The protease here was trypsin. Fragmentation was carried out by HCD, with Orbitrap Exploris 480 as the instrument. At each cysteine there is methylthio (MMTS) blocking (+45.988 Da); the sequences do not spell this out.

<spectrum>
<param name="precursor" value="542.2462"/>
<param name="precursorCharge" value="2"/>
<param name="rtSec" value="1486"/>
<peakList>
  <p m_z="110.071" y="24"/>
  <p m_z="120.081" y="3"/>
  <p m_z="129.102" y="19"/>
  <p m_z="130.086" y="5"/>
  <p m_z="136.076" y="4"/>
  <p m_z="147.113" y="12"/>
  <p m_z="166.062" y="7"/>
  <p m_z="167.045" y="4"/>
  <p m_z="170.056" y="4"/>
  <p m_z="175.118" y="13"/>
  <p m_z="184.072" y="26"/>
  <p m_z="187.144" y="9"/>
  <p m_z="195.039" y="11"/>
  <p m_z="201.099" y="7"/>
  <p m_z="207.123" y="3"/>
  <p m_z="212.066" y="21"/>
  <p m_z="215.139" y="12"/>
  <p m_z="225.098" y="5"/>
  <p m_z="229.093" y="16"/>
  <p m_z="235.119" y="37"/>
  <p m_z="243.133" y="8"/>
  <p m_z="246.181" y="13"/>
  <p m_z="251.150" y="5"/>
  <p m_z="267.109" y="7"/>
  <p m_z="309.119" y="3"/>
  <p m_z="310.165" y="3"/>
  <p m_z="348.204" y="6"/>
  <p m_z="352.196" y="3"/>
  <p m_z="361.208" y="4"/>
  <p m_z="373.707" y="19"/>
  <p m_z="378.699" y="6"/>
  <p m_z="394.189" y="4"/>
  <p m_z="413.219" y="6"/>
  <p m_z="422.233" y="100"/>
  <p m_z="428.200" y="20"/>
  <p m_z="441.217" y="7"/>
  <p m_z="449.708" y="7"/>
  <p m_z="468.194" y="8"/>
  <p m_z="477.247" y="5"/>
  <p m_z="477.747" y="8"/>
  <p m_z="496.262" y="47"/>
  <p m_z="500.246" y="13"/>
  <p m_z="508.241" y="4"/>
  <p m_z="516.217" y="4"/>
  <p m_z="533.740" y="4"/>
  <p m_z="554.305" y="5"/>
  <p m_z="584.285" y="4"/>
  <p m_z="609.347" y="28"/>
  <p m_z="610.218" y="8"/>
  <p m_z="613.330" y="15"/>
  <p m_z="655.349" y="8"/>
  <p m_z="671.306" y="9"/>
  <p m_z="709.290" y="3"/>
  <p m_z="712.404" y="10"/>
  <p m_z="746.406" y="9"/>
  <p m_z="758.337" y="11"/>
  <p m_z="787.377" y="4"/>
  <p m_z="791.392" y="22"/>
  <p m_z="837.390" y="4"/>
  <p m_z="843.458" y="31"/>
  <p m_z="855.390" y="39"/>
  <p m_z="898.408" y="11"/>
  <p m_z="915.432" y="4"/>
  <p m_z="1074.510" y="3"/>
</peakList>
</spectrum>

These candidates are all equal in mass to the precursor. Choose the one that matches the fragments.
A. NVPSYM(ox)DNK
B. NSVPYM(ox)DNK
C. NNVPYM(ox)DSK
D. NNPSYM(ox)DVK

Select D (NNPSYM(ox)DVK). Matching the b and y ions to the spectrum gives 1 for A, 1 for B, 4 for C and 9 for D.

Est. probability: 99%
Matched peaks:
y1	147.113
y2	246.181
y3	361.208
y4	508.241
y5	671.306
y6	758.337
y7	855.390
y7^2	428.200
b2	229.093
y1-H2O	129.102
y1-NH3	130.086
y7-CH4SO	791.392
b2-NH3	212.066
b3-NH3	309.119
a2	201.099
internal PSYM(ox)D	610.218
internal PSYM(ox)DV	709.290
Y immonium	136.076
Apparently also in the isolation window: TIHSYQGQVISHEK, 3+, precursor 542.95. Ions: b2 215.139, b3 352.196, y4 500.246, y5 613.330, b7 787.377, b8 915.432